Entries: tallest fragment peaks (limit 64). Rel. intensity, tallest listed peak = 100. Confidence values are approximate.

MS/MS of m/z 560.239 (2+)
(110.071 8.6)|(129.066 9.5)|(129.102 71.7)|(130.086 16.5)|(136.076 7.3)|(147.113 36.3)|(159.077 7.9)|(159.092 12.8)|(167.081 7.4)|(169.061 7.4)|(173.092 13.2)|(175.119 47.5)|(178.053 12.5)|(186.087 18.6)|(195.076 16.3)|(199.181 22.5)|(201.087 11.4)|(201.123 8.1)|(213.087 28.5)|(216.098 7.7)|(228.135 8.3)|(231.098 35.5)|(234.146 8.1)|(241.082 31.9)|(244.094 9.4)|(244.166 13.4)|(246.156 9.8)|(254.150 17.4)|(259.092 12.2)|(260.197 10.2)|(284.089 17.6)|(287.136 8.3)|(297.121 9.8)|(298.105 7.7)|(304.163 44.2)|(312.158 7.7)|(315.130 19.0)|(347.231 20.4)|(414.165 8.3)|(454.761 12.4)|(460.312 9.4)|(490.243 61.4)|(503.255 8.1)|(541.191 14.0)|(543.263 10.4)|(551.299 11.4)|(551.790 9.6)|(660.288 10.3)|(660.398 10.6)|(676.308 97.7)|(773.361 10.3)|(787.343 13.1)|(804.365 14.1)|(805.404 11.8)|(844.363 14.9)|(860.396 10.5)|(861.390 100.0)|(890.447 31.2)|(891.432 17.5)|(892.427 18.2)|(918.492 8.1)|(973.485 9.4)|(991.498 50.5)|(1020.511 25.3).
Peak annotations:
m/z 175.119: y1
m/z 304.163: y2
m/z 490.243: y3
m/z 676.308: y5
m/z 804.365: y6
m/z 861.390: y7
m/z 259.092: b2
m/z 287.136: y2-NH3
m/z 543.263: y4-H2O
m/z 787.343: y6-NH3
m/z 844.363: y7-NH3
m/z 241.082: b2-H2O
m/z 298.105: b3-H2O
m/z 541.191: b5-H2O
m/z 231.098: a2
m/z 186.087: internal GQ
m/z 216.098: internal QD-CO
m/z 244.094: internal QD
m/z 297.121: internal EGQ-H2O
m/z 315.130: internal EGQ
m/z 159.092: W immonium
Possible peptides:
- EEGQDAWER: 0.99
Calculated mass: 1118.4629 Da | Intensity explained: 47% | Backbone bonds with an ion: 6 of 8 | Source protein: 2'-5'-oligoadenylate synthase-like protein 2 (Oasl2, Q9Z2F2) | Protein positions: 31-39 | Protein's organism: Mus musculus | Observed mass: 1118.463 Da

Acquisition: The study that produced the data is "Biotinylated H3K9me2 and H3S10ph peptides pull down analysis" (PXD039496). The sample is from Mus musculus. Experimental condition: strain: EGFP-SSC cell line; material: spermatogonial stem cell lysate; treatment: H3S10ph peptide bait; time: 48 h differentiation co-culture; extract: biotin-streptavidin peptide pull-down, on-bead digest. Enzymatic digestion was performed using trypsin. The measurements were made on Orbitrap Fusion Lumos. Peaks come from MaxQuant's processed lists, in which most multiply charged fragments are given as 1+.